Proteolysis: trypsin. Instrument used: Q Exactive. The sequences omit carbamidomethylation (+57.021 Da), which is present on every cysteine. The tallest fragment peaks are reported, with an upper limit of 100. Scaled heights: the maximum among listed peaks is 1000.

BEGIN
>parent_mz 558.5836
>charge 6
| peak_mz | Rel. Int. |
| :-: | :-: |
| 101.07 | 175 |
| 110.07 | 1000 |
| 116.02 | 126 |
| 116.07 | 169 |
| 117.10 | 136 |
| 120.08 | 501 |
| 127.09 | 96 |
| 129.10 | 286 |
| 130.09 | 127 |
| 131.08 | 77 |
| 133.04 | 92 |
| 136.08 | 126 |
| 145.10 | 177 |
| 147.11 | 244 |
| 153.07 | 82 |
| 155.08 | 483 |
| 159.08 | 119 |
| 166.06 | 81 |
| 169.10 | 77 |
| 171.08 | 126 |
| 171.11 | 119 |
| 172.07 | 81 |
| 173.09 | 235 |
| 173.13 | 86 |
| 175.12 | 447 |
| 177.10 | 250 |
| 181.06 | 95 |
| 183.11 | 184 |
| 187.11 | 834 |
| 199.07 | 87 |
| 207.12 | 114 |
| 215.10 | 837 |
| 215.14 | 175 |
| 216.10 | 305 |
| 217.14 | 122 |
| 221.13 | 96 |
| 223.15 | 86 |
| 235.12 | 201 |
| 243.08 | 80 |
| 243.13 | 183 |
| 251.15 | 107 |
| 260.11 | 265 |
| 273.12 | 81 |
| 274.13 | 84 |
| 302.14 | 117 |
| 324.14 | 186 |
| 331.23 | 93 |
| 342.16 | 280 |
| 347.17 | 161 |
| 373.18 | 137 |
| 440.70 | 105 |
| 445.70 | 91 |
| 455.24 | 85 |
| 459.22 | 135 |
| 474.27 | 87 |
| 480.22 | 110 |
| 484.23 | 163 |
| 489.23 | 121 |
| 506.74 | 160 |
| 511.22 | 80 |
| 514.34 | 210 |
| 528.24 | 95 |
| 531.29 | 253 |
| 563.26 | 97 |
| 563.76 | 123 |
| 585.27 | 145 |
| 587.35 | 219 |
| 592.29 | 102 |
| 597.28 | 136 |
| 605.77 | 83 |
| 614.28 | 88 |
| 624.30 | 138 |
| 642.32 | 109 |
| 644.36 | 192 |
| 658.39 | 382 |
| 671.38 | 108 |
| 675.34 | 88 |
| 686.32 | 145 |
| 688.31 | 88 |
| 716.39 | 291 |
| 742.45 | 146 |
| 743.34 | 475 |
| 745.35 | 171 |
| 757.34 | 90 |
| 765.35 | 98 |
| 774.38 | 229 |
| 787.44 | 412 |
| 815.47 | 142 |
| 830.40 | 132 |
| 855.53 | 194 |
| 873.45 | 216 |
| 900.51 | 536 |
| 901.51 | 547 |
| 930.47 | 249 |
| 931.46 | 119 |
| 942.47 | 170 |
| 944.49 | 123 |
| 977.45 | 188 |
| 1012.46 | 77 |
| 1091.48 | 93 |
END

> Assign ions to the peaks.
175.12 [y1], 347.17 [y3], 484.23 [y4], 585.27 [y5], 686.32 [y6], 743.34 [y7], 440.70 [y8²⁺], 977.45 [y9], 489.23 [y9²⁺], 688.31 [y12²⁺], 459.22 [y12³⁺], 765.35 [y14²⁺], 563.26 [y16³⁺], 342.16 [b3], 455.24 [b4], 592.29 [b5], 1012.46 [b9], 506.74 [b9²⁺], 563.76 [b10²⁺], 614.28 [b11²⁺], 273.12 [y2-NH3], 480.22 [y9-H2O²⁺], 324.14 [b3-H2O], 675.34 [b6-H2O], 177.10 [a2], 216.10 [int(SAG)], 110.07 [immonium H], 120.08 [immonium F], 133.04 [immonium C(cam)]

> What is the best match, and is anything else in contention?
GFHIHTFGDNTNGCTSAGPHFNPHGTTHGDR
Confidence: firm